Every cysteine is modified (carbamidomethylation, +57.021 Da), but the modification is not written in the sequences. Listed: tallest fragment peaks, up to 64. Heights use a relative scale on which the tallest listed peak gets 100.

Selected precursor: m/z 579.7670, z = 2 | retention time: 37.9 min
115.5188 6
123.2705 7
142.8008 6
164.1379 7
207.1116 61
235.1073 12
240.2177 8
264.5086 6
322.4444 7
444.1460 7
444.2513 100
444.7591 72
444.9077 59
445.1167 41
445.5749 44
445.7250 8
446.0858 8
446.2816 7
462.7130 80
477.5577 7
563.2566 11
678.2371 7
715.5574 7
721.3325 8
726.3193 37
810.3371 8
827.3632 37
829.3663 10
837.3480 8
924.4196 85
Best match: SFPTYCQQK
Reliability: 99%
PTMs: only the fixed ones | Elemental formula: C51H75N13O16S | Precursor error: +1.6 ppm | Explained intensity: 43% | Backbone bonds with an ion: 4 of 8 | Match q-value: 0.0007 | Protein: Complement factor I (CFI, P05156) | Location: 81-89 | Species: Homo sapiens | Measured neutral mass: 1157.519 Da | Stretches of unproven order: S1-F2, C6-K9
Peak identities: y7 924.4196, y7^2 462.7130, a2 207.1116, y6 827.3632, y5 726.3193, b2 235.1073, y4 563.2566, y6-NH3 810.3371

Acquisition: This sample is of Homo sapiens origin. Experimental condition: material: tracheal aspirate; clinical group: intubated premature infant with lung injury. Digested with trypsin. Instrument: Q Exactive, HCD.